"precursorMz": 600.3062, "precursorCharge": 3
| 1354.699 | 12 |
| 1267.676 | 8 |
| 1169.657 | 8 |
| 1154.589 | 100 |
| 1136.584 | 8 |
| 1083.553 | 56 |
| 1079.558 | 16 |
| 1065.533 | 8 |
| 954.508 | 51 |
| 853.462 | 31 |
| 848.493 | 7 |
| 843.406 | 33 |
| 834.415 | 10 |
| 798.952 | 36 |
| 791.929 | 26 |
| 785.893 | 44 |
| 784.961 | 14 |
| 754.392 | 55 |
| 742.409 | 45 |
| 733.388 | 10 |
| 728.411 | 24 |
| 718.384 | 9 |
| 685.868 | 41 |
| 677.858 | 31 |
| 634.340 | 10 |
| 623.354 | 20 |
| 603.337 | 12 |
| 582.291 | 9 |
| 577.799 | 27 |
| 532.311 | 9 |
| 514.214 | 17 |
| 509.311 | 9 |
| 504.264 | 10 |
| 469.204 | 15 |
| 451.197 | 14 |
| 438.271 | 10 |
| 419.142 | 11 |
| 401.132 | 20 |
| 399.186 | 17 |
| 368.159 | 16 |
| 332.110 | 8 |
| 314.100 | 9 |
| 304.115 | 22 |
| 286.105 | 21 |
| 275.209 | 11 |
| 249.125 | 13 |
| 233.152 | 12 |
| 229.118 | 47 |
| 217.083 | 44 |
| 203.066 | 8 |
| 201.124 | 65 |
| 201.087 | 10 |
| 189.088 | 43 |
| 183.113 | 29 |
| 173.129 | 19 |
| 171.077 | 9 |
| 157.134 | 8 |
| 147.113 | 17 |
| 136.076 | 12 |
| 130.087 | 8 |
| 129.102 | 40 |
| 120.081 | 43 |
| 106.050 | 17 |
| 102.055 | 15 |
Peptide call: LDSESIAETVMNAYKK
ID confidence: 99%
Runners-up: none
Precursor mass error: +8.3 ppm
Bonds covered: 14 of 15
Source protein: Transketoloase, C terminal half (MMP1113, Q6LY78)
Location: 297-312
Taxon: Methanococcus maripaludis
Residues the ladder does not order: S3-E4
Annotated peaks: 102.055 (imm(E)) | 129.102 (y1-H2O) | 130.087 (y1-NH3) | 136.076 (imm(Y)) | 147.113 (y1) | 189.088 (SE-CO internal) | 201.087 (AE internal) | 201.124 (a2) | 203.066 (DS internal) | 217.083 (SE internal) | 229.118 (b2) | 275.209 (y2) | 286.105 (SES-H2O internal) | 304.115 (SES internal) | 314.100 (DSE-H2O internal) | 332.110 (DSE internal) | 419.142 (DSES internal) | 438.271 (y3) | 509.311 (y4) | 514.214 (b5-H2O) | 577.799 (y10++) | 623.354 (y5) | 634.340 (y11++) | 677.858 (y12++) | 754.392 (y6) | 785.893 (y14++) | 843.406 (y15++) | 853.462 (y7) | 954.508 (y8) | 1065.533 (y9-H2O) | 1083.553 (y9) | 1136.584 (y10-H2O) | 1154.589 (y10) | 1267.676 (y11) | 1354.699 (y12)

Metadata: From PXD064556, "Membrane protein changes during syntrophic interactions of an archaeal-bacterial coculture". Organisms in this study: Nitratidesulfovibrio vulgaris str. Hildenborough and Methanococcus maripaludis S2. Experimental condition: treatment: monoculture; material: whole cells; medium: CCMA medium, anaerobic, 37 °C; time: stationary phase. The digesting enzyme was trypsin. Fragmentation by HCD; spectra measured on Orbitrap Exploris 480.